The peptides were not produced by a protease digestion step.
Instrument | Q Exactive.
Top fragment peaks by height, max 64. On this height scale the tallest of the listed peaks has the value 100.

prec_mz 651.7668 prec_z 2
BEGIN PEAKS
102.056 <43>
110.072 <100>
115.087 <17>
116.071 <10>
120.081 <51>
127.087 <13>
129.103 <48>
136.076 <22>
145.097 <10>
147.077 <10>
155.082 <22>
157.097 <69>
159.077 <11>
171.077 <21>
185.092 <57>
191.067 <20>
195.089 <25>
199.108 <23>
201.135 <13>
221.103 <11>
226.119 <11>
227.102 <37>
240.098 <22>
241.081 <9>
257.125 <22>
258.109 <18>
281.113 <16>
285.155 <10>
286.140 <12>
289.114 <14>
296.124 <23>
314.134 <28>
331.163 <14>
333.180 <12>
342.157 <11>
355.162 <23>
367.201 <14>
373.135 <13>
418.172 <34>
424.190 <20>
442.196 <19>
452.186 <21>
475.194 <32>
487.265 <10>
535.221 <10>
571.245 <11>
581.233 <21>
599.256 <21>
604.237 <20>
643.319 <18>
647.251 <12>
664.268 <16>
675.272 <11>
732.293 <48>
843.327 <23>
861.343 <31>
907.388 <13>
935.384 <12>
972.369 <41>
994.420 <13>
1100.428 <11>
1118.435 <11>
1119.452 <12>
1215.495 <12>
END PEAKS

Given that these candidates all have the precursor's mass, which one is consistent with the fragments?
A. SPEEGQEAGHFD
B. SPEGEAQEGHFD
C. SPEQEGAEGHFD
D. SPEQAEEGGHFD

C = SPEQEGAEGHFD. Series b and y, matched ions: 8 for A, 10 for B, 13 for C and 9 for D.

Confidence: 99%
Fragment ions: imm E = 102.056 | imm H = 110.072 | imm F = 120.081 | a2 = 157.097 | b2 = 185.092 | internal GH = 195.089 | internal PE-CO = 199.108 | internal PE = 227.102 | internal EQ-H2O = 240.098 | internal EQ = 258.109 | y2 = 281.113 | a3 = 286.140 | b3-H2O = 296.124 | b3 = 314.134 | internal GHF = 342.157 | internal PEQ = 355.162 | y3 = 418.172 | b4-H2O = 424.190 | b4 = 442.196 | y4 = 475.194 | b5 = 571.245 | y5 = 604.237 | y6 = 675.272 | y7 = 732.293 | y8-H2O = 843.327 | y8 = 861.343 | y9-NH3 = 972.369 | y10-H2O = 1100.428 | y10 = 1118.435 | y11 = 1215.495